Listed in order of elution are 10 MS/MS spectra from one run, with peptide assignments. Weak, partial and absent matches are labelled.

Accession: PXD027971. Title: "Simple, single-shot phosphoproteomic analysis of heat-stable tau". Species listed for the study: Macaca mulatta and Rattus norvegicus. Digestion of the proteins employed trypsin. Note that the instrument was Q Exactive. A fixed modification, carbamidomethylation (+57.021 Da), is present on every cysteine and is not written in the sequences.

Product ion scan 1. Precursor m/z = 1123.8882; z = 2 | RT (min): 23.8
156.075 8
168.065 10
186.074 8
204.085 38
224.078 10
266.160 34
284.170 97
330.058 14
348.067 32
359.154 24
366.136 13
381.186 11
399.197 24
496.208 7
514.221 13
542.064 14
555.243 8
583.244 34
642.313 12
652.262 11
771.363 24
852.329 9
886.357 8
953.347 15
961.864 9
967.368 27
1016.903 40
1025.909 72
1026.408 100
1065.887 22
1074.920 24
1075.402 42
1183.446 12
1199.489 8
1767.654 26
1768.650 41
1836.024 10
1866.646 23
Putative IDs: {"KDDSHS(ph)AEDS(ph)EDEKDDHK": "95%"}
Modifications: phosphorylation on S6 and phosphorylation on S10 | Mass error: -3.0 ppm | Bond coverage: 7 of 17 | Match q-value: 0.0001 | Order not fixed by the main ion series: K1-D3, S4-H5, S6-D12, H17-K18
Assigned peaks: 266.160 y2-H2O, 284.170 y2, 359.154 b3, 381.186 y3-H2O, 399.197 y3, 496.208 y4-H2O, 514.221 y4, 583.244 b5, 642.313 y5, 652.262 b6-H3PO4, 771.363 y6, 852.329 b8-H3PO4, 953.347 y16-H3PO4^2, 967.368 b9-H3PO4, 1199.489 y10-H3PO4

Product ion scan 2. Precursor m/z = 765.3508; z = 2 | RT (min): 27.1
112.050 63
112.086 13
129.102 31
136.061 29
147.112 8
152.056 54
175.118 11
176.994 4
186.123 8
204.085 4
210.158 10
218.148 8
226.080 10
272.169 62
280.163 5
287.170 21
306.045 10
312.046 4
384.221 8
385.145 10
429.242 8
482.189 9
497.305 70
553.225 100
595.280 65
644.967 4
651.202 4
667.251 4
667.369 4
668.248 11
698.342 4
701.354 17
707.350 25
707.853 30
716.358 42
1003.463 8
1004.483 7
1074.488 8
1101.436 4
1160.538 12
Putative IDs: {"KGTAASTTGASASS(ph)PR": "75%"}
Assigned peaks: 112.086 R-NH3 immonium, 175.118 y1, 186.123 b2, 272.169 y2, 287.170 b3, 429.242 b5, 716.358 prec-H3PO4^2, 1003.463 y11-H3PO4, 1004.483 b12, 1074.488 b13-NH3, 1101.436 y11, 1160.538 b14-H3PO4

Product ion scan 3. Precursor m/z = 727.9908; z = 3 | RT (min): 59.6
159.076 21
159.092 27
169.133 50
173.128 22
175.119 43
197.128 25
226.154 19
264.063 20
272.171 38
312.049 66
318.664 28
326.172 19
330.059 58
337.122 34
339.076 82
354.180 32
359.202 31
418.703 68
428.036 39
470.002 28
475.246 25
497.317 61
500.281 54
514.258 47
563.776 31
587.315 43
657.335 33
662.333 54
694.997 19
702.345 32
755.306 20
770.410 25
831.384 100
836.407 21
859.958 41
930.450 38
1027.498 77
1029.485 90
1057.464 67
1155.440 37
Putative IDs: {"WASS(ph)REETGAPVEDSPGQAK": "40%", "WAS(ph)SREETGAPVEDSPGQAK": "35%", "WASSREET(ph)GAPVEDSPGQAK": "10%"}
The doubt is over which residue is modified.
Assigned peaks (top candidate): 159.092 W immonium, 326.172 int(PVE), 354.180 int(PGQA), 500.281 y5, 514.258 y10^2, 587.315 y6, 702.345 y7, 831.384 y8, 930.450 y9, 1027.498 y10, 1057.464 b10-H3PO4, 1155.440 b10

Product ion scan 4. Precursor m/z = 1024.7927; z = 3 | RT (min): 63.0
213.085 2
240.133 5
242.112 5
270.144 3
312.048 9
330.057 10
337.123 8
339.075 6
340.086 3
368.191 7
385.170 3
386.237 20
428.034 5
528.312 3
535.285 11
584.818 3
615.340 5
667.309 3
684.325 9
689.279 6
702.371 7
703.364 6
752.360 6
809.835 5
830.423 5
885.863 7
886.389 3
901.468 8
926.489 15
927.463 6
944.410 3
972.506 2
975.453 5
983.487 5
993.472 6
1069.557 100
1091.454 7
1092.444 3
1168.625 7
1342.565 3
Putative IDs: {"SAT(ph)PATDGRAT(ph)PATEESTVPAAQSSAAPAAK": "35%", "S(ph)ATPATDGRAT(ph)PATEESTVPAAQSSAAPAAK": "35%", "S(ph)ATPAT(ph)DGRATPATEESTVPAAQSSAAPAAK": "5%"}
The doubt is over which residue is modified.
Assigned peaks (top candidate): 240.133 int(PAA), 242.112 b3-H3PO4, 270.144 int(PAT), 340.086 b3, 368.191 int(PAAQ), 385.170 int(PATD), 386.237 y4, 528.312 y6, 535.285 y12^2, 584.818 y13^2, 615.340 y7, 702.371 y8, 809.835 b16-H3PO4^2, 830.423 y9, 901.468 y10, 972.506 y11, 1069.557 y12, 1091.454 b11-H3PO4, 1168.625 y13

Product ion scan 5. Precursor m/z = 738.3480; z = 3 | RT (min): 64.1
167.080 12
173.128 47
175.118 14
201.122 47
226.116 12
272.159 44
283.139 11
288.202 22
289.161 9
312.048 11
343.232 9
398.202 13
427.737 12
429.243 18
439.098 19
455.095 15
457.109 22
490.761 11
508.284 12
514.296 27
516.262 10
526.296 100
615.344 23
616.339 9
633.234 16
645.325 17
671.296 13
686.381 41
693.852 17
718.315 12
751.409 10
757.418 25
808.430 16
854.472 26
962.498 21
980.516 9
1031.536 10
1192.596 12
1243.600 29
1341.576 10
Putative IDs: {"SLAVSSAQQPDS(ph)PGGPQPPGQK": "90%"}
Modifications: phosphorylation on S12 | Mass error: +2.7 ppm | Bond coverage: 8 of 21 | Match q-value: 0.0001 | Order not fixed by the main ion series: S1-L2, V4-Q9, P10-S12, P13-G14, P16-Q17, P19-K22
Assigned peaks: 173.128 a2, 201.122 b2, 226.116 int(QP), 272.159 b3, 283.139 int(GPQ), 429.243 y4, 516.262 y11-H3PO4^2, 526.296 y5, 671.296 y13^2, 751.409 y7, 808.430 y8, 962.498 y10, 1031.536 y11-H3PO4, 1243.600 y13-H3PO4, 1341.576 y13

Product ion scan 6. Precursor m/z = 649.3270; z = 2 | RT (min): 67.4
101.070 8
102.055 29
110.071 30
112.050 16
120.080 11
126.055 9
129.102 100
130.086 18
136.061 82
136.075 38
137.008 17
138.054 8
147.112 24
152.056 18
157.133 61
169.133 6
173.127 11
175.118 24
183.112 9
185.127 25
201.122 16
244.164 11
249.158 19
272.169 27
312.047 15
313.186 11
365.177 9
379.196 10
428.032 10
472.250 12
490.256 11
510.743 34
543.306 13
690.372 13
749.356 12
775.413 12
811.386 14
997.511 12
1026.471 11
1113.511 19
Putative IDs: {"ALSGSATLVSS(ph)PK": "75%", "ALSGSATLVS(ph)SPK": "15%", "ALSGSAT(ph)LVSSPK": "5%"}
The doubt is over which residue is modified.
Assigned peaks (top candidate): 129.102 y1-H2O, 130.086 y1-NH3, 147.112 y1, 157.133 a2, 185.127 b2, 244.164 y2, 313.186 y3-H3PO4, 811.386 y7, 1026.471 y10, 1113.511 y11

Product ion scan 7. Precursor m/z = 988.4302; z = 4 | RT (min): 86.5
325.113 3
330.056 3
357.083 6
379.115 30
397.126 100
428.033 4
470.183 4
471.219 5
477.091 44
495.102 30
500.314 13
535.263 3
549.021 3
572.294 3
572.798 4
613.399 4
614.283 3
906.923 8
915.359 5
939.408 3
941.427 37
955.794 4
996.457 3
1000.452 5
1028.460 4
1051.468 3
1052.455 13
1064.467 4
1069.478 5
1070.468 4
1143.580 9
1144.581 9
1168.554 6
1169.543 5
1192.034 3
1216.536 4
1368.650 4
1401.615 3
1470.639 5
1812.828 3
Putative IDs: {"GEKGQNGEDLSTGGAS(ph)PSAEGEPMSESLVQPGHDSEATK": "85%"}
Modifications: phosphorylation on S16 | Mass error: +3.0 ppm | Bond coverage: 13 of 38 | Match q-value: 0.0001 | Order not fixed by the main ion series: G1-N6, G7-D9, S11-T12, G13-A15, P17-A19, E20-E22, P23-E26, S27-L28, P31-D34, S35-K39
Assigned peaks: 471.219 y9^2, 535.263 y5, 614.283 b6, 906.923 y17^2, 915.359 b9, 941.427 y9, 1028.460 b10, 1051.468 y10-H2O, 1052.455 y10-NH3, 1064.467 y20^2, 1069.478 y10, 1168.554 y11, 1192.034 y23^2, 1216.536 b12, 1368.650 y13, 1401.615 b15, 1470.639 b16-H3PO4, 1812.828 y17

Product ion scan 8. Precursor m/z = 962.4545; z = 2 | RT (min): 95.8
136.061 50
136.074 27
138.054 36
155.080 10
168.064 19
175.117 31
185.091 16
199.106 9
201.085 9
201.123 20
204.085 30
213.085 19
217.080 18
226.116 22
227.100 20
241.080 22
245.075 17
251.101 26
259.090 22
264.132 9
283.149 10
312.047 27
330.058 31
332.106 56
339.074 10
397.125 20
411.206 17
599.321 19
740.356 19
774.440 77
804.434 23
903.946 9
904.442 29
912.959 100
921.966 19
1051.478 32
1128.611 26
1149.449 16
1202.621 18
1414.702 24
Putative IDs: {"SEDLPSS(ph)PQVSVAAVETK": "85%", "SEDLPS(ph)SPQVSVAAVETK": "5%"}
The doubt is over which residue is modified.
Modifications: phosphorylation on S7 | Mass error: +3.7 ppm | Bond coverage: 5 of 17 | Order not fixed by the main ion series: S1-E2, P5-S7, P8-V10, S11-K18
Assigned peaks (top candidate): 217.080 b2, 332.106 b3, 599.321 y12-H3PO4^2, 740.356 y14^2, 804.434 y8, 1128.611 y11

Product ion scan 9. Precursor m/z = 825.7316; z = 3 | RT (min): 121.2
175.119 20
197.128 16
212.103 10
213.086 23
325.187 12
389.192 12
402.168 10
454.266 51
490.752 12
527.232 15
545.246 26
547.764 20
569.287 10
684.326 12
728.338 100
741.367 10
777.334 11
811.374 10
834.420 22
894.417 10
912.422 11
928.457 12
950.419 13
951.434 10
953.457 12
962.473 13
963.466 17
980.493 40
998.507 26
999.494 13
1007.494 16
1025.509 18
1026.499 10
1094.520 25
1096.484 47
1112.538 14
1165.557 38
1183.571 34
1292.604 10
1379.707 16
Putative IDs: {"NPLFDHSTLSAPVPGPHSS(ph)PPLQ": "75%", "NPLFDHSTLSAPVPGPHS(ph)SPPLQ": "15%"}
The doubt is over which residue is modified.
Assigned peaks (top candidate): 197.128 int(PV), 212.103 b2, 325.187 b3, 389.192 int(PGPH), 454.266 y4, 547.764 b10-H2O^2, 811.374 b7, 894.417 b8-H2O, 912.422 b8, 962.473 b19-H3PO4^2, 998.507 y10-H3PO4, 1007.494 b9-H2O, 1025.509 b9, 1094.520 b10-H2O, 1096.484 y10, 1112.538 b10, 1165.557 b11-H2O, 1183.571 b11, 1292.604 y12, 1379.707 b13

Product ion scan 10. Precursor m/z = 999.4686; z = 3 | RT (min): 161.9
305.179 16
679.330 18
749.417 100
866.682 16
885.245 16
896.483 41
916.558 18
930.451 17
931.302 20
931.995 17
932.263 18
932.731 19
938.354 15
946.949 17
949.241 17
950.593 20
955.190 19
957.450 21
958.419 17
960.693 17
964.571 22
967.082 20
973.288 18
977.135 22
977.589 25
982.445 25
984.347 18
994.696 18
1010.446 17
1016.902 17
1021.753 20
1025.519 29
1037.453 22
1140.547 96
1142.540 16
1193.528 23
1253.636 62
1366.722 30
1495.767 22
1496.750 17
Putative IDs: {"IKESETFSDSS(ph)PIEIIDEFPTFVSAK": "35%", "IKES(ph)ETFSDSSPIEIIDEFPTFVSAK": "20%", "IKESETFS(ph)DSSPIEIIDEFPTFVSAK": "15%", "IKESETFSDS(ph)SPIEIIDEFPTFVSAK": "10%"}
The doubt is over which residue is modified.
Assigned peaks (top candidate): 305.179 y3, 749.417 y7, 896.483 y8, 1025.519 y9, 1140.547 y10, 1193.528 b11-H3PO4, 1253.636 y11, 1366.722 y12, 1495.767 y13